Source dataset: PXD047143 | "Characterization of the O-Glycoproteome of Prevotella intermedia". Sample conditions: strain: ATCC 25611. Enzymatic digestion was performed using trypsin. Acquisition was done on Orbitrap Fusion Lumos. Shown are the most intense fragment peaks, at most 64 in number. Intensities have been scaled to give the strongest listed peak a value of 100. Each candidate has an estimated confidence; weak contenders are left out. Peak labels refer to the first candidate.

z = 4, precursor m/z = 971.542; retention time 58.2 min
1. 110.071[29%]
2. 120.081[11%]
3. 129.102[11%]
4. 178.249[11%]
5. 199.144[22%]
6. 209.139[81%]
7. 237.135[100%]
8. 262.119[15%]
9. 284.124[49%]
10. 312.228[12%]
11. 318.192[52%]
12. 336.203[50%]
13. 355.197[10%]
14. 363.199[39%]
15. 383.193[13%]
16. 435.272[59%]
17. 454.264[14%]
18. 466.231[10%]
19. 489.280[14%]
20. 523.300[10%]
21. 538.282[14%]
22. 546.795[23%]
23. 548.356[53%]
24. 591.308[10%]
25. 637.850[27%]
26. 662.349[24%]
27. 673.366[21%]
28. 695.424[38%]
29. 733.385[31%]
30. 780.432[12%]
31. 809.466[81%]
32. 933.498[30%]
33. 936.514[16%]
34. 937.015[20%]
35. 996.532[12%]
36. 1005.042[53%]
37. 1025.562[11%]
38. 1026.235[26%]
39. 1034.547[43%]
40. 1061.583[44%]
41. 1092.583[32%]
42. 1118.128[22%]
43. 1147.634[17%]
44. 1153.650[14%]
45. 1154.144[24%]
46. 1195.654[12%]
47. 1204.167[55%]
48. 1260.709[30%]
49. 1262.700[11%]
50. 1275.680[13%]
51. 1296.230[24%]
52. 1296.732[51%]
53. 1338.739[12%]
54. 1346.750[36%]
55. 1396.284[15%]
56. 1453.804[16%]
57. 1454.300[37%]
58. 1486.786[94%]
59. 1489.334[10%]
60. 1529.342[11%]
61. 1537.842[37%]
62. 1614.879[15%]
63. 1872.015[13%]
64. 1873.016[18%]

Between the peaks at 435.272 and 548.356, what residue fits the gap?
A residue mass of 113.084, that of leucine or isoleucine (L/I), matches the observed gap of 113.084.

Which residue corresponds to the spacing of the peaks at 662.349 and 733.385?
Observed difference: 71.036. Matching residue: alanine (A). Residue mass: 71.037.

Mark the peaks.
363.199 y3, 591.308 y5, 662.349 y6, 733.385 y7, 933.498 y9, 1034.547 y10, 1147.634 y11, 1275.680 y12, 1486.786 y14, 1614.879 y15, 1872.015 y18, 936.514 y18^2, 1005.042 y19^2, 1061.583 y20^2, 1118.128 y21^2, 1153.650 y22^2, 1204.167 y23^2, 1260.709 y24^2, 1296.230 y25^2, 1346.750 y26^2, 1396.284 y27^2, 1453.804 y28^2, 1537.842 y30^2, 1025.562 y30^3, 237.135 b2, 336.203 b3, 435.272 b4, 548.356 b5, 695.424 b6, 809.466 b7, 489.280 b9^2, 1092.583 b10, 546.795 b10^2, 996.532 y19-NH3^2, 1195.654 y23-NH3^2, 1529.342 y30-NH3^2, 318.192 b3-H2O, 538.282 b10-NH3^2, 637.850 b12-H2O^2, 673.366 b13-H2O^2, 780.432 b15-H2O^2, 209.139 a2, 199.144 internal VV, 262.119 internal FN, 284.124 internal PAD, 312.228 internal VVI, 383.193 internal PADV, 110.071 immonium H, 120.081 immonium F, 937.015 y18^2 iso1, 1154.144 y22^2 iso1, 1296.732 y25^2 iso1, 1454.300 y28^2 iso1, 1873.016 y18 iso1

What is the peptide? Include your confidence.
HVVVIFNPADVTALTALIHSGLKPNQLTSLAALDSTR
P(correct): 0.99
Other contenders: -